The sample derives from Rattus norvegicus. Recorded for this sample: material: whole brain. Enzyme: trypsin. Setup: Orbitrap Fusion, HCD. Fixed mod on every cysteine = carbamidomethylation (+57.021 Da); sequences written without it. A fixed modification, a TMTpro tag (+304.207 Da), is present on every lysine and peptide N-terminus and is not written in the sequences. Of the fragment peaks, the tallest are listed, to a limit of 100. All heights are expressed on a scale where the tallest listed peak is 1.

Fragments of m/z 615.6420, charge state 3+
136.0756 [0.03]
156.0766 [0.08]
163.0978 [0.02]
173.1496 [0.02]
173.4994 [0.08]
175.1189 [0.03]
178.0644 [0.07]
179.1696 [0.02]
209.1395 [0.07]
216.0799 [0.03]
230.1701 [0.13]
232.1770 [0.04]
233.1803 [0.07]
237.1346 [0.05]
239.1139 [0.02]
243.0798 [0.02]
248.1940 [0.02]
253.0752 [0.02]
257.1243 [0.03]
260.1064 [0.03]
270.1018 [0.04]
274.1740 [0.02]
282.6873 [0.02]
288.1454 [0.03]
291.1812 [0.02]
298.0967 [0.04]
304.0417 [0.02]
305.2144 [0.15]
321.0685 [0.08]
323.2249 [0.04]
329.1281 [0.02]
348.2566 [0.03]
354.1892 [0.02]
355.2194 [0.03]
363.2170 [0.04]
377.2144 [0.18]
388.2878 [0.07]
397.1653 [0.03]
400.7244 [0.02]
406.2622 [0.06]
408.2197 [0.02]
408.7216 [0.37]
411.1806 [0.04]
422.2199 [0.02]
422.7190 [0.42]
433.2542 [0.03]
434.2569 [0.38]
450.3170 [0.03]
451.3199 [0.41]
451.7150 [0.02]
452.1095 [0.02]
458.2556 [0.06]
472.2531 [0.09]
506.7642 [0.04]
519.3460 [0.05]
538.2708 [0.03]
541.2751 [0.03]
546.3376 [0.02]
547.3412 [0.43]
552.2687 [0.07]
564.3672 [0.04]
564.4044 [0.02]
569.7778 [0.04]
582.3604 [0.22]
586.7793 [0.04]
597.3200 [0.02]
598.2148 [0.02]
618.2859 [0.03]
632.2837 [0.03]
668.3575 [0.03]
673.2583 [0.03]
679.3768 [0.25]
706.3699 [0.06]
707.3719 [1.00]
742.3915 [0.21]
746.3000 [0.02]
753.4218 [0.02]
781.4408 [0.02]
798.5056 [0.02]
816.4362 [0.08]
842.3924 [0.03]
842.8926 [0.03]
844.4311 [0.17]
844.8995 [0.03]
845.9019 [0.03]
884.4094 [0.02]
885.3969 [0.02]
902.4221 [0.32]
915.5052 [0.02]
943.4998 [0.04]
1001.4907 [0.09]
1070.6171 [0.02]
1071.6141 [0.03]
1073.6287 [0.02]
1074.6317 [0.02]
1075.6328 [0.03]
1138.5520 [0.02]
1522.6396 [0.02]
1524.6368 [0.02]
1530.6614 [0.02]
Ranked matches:
* ELCHVCCMK	very strong
Elemental formula: C64[13C]14H131N17[15N]4O21S4 | Calculated mass: 1843.9062 Da | Mass error: -1.1 ppm | Explained intensity: 66% | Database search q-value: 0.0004 | Organism: Rattus norvegicus
Ion assignments: 209.14 [internal HV-CO], 237.13 [internal HV], 260.11 [internal VC], 270.10 [internal CH-CO], 298.10 [internal CH], 305.21 [whole tag], 321.07 [internal CC], 397.17 [internal CHV], 406.26 [a1], 411.18 [internal LCH], 422.72 [b4(2+)], 434.26 [b1], 451.32 [y1], 451.72 [y4(2+)], 452.11 [internal CCM], 472.25 [b5(2+)], 519.35 [a2], 547.34 [b2], 552.27 [b6(2+)], 569.78 [y6(2+)], 582.36 [y2], 632.28 [b7(2+)], 679.38 [a3], 707.37 [b3], 742.39 [y3], 816.44 [a4], 844.43 [b4], 884.41 [y4-H2O], 885.40 [y4-NH3], 902.42 [y4], 915.51 [a5], 943.50 [b5], 1001.49 [y5], 1138.55 [y6]